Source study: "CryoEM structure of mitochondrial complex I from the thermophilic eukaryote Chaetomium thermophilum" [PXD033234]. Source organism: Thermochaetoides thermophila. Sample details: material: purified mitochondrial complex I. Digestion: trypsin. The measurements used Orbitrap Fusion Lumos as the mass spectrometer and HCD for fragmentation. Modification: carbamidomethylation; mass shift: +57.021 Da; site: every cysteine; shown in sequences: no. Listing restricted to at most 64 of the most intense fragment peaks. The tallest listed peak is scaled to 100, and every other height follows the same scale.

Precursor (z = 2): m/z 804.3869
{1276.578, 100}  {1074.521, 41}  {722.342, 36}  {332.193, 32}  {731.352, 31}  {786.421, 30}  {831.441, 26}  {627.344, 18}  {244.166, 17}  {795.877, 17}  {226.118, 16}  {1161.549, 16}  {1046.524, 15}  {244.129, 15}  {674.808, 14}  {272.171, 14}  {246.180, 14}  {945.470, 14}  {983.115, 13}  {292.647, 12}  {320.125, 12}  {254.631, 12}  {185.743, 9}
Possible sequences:
  IRDELGFNESDKGQ (prob. 99%)
Formula: C67H106N20O26
Calculated mass: 1606.7587 Da
Mass error: +0.3 ppm
Cleavages seen: 7 of 13
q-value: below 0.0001
From protein: Early meiotic induction protein 1 (CTHT_0007440, G0RYP7)
Taxon: Chaetomium thermophilum
Order taken from the database: I1-L5, G6-F7, K12-G13
Fragment annotation: 244.129 = int(DK), 332.193 = y3, 627.344 = b5, 722.342 = b13-H2O 2+, 731.352 = b13 2+, 795.877 = parent-NH3 2+, 831.441 = b7, 945.470 = b8, 1046.524 = a9, 1074.521 = b9, 1161.549 = b10, 1276.578 = b11